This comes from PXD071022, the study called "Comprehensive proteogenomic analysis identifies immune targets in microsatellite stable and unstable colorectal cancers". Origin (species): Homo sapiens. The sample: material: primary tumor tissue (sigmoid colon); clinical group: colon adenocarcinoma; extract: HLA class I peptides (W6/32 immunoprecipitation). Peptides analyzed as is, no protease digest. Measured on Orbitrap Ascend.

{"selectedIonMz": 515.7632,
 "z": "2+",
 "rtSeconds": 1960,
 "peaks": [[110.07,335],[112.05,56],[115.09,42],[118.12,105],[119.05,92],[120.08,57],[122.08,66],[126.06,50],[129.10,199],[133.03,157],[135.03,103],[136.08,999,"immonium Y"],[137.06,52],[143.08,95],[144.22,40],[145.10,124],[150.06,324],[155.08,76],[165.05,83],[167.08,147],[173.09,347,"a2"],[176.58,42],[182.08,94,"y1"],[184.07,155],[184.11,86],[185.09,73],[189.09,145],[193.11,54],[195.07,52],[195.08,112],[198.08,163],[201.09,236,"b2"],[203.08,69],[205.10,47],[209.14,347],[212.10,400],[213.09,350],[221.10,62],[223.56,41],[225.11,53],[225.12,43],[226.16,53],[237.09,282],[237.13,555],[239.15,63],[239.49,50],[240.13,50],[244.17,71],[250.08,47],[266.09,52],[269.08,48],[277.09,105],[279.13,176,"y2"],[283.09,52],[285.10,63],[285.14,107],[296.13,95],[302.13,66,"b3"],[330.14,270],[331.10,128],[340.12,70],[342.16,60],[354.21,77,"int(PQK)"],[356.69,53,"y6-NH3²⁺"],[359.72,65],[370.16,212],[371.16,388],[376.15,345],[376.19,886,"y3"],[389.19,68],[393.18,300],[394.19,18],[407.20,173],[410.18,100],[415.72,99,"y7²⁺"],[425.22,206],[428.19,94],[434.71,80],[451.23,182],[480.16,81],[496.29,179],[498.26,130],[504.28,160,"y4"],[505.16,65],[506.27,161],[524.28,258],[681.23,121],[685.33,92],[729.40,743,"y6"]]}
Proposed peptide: AETPQKPPY [firm, 99%]
Molecular formula: C47H71N11O15
Intensity explained: 28%
Cleavages seen: 6 of 8
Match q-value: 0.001
From protein: Forkhead box protein L1 (FOXL1, Q12952)
Position in protein: 44-52
Observed mass: 1029.512 Da
Residues whose order the peaks leave open: A1-E2, P4-Q5